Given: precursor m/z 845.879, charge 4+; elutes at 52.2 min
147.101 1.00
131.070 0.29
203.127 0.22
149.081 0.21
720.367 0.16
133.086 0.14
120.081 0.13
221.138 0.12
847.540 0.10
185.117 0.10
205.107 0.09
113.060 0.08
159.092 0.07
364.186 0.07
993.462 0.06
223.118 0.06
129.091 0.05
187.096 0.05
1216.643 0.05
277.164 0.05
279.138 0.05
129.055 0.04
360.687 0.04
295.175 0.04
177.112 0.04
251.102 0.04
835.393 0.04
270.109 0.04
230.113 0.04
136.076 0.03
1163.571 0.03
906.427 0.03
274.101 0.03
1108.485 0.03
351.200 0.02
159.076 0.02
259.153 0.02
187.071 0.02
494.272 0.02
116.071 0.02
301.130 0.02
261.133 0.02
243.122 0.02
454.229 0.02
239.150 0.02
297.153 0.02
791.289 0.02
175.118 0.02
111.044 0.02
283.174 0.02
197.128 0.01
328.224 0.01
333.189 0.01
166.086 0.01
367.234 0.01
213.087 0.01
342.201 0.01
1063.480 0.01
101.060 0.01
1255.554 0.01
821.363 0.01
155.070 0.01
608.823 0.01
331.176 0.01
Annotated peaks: y1 +R 175.118 | y4 +TFA 494.272 | y6 +PE 720.367 | y6^2 360.687 | y7 +D 835.393 | y8 +A 906.427 | y9 +S 993.462 | y11 +GL 1163.571 | y20^2 1063.480 | b3 +SGE 274.101 | b8 821.363 | b11 +TGE 1108.485 | b12 +F 1255.554 | imm F 120.081 | imm Y 136.076 | imm W 159.092
Sequence: SGESPSYLTGEFPGDYGWDTAGLSADPETFAR (90%)
Bonds covered: 11 of 31; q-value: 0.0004; Neutral mass: 3379.487 Da

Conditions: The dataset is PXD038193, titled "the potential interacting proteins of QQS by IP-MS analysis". Source organism: Arabidopsis thaliana. Sample conditions: material: anthers; time: flower stage 12-15; genotype: QQS overexpression (35S:QQS-GFP); extract: anti-GFP immunoprecipitation. Proteins were digested with trypsin. Acquired on LTQ with HCD.